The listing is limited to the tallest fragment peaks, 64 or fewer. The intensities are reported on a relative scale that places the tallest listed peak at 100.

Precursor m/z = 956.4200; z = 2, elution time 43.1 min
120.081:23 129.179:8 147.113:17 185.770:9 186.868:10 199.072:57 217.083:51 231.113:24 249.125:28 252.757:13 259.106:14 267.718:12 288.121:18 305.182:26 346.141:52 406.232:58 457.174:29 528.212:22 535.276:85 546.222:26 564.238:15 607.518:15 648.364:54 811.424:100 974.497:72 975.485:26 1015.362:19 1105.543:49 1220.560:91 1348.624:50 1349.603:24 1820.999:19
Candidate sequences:
1. EFSEAQDMYYLETSAK | 99%
Modifications: none; Explained intensity: 79%; Cleavages seen: 10 of 15; Taxon: Homo sapiens; Order taken from the database: E1-A5, S14-A15
Explained peaks: {"immonium F": 120.081, "y1+": 147.113, "SE-H2O internal": 199.072, "SE internal": 217.083, "a2+": 249.125, "b2-H2O+": 259.106, "SEA internal": 288.121, "y3+": 305.182, "b3-H2O+": 346.141, "y4+": 406.232, "y5+": 535.276, "b5-H2O+": 546.222, "b5+": 564.238, "y6+": 648.364, "y7+": 811.424, "y8+": 974.497, "y9+": 1105.543, "y10+": 1220.560, "y11+": 1348.624}

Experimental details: organism=Homo sapiens. Fragmentation was carried out by HCD.